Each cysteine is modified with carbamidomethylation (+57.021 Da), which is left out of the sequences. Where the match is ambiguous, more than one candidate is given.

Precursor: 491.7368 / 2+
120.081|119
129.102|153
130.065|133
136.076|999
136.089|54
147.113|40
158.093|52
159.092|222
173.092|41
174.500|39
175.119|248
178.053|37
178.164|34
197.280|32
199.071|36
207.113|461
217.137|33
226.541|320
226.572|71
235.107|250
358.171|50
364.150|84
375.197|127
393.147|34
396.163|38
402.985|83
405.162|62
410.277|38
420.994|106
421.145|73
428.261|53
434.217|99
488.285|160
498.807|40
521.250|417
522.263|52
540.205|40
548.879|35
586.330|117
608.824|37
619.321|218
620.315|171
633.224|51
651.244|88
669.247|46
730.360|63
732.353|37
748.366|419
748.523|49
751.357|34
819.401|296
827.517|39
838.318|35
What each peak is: 175.119 [y1 +R] | 375.197 [y3 +AE] | 488.285 [y4 +L] | 619.321 [y5 +M] | 748.366 [y6 +E] | 819.401 [y7 +A] | 235.107 [b2 +YA] | 364.150 [b3 +E] | 158.093 [y1-NH3] | 358.171 [y3-NH3] | 730.360 [y6-H2O] | 207.113 [a2] | 136.076 [immonium Y]
Candidates, best first: {"YAEMLAER": "99%"}
PTMs: none | Matched intensity: 51% | Bonds covered: 6 of 7 | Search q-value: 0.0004 | Measured neutral mass: 981.459 Da | Residues whose order the peaks leave open: A6-E7
Likely interfering peptide: EDGHTEWVSCVR (3+, m/z 492.22): 434.217 [y3] | 521.250 [y4] | 540.205 [b5] | 620.315 [y5] | 669.247 [b6]

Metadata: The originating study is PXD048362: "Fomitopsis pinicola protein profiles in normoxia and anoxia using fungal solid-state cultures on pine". The analysed material came from Fomitopsis pinicola. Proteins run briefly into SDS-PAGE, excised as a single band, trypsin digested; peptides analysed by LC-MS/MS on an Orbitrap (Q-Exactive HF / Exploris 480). The peptides result from digestion with trypsin. Mass spectrometer used: Orbitrap Exploris 480.